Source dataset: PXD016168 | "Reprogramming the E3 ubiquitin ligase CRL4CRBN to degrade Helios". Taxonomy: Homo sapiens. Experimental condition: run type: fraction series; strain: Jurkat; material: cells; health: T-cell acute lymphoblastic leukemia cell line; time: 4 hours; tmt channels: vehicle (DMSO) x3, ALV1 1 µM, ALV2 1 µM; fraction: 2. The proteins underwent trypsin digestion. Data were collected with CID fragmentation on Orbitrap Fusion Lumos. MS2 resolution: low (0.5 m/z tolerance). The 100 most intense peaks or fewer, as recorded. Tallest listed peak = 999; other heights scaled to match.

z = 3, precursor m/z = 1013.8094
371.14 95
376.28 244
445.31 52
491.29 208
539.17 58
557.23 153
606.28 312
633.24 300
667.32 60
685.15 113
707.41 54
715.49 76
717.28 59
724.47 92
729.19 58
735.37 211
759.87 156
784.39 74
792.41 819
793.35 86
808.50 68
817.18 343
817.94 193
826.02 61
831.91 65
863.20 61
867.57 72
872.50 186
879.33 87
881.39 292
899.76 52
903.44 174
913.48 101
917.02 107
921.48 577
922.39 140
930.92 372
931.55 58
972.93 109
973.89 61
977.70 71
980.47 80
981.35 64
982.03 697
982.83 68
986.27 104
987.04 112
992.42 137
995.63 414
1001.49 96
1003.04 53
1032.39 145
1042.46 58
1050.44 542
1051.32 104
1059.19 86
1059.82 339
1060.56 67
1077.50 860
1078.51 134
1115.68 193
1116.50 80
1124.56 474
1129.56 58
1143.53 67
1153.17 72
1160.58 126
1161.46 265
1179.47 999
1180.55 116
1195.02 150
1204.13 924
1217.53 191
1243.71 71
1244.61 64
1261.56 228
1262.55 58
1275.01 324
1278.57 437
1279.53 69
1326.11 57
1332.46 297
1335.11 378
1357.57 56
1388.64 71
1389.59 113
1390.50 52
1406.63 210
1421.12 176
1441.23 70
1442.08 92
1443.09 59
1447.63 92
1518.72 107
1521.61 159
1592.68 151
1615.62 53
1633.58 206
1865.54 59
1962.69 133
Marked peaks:
1179.47 y8
1204.13 y17++
1077.50 b8
792.41 y5
982.03 y15++
921.48 y6
1050.44 y7
1124.56 b18++
1278.57 y9
995.63 b16++
1335.11 y19++
930.92 b15++
817.18 b13++
1059.82 b17++
1275.01 b21++
606.28 y3
633.24 b6
1332.46 b22++
1161.46 y8-H2O
376.28 y1
1261.56 b10 or y18++
735.37 y4
1406.63 y10
491.29 y2
1115.68 b18-H2O++
1217.53 b20++
872.50 b14-H2O++
1421.12 y21++
903.44 y6-H2O
1521.61 y11
759.87 b12++
1592.68 y12
1195.02 y17-H2O++
1032.39 y7-H2O
922.39 y6 isotope
1078.51 b8 isotope
1160.58 y16++
1180.55 y8 isotope
1389.59 y10-NH3
972.93 y15-H2O++
1518.72 b12
1051.32 y7 isotope
371.14 b4
1447.63 b11
724.47 b11++
793.35 y5 isotope
715.49 b11-H2O++
1153.17 b19++
1388.64 y10-H2O
1279.53 y9 isotope
808.50 b13-H2O++
717.28 y4-H2O
539.17 b8++
1326.11 y19-H2O++
1390.50 y10-NH3 isotope
Best candidate: PTGDFDSK[TMT6plex]PSWADQVEEEGEDDK[TMT6plex] 99%
Intensity explained: 79% | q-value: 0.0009 | Protein: Eukaryotic translation initiation factor 3 subunit G (EIF3G, O75821) | Organism: Homo sapiens | Stretches of unproven order: P1-T2, G3-D4, F5-D6, P9-W11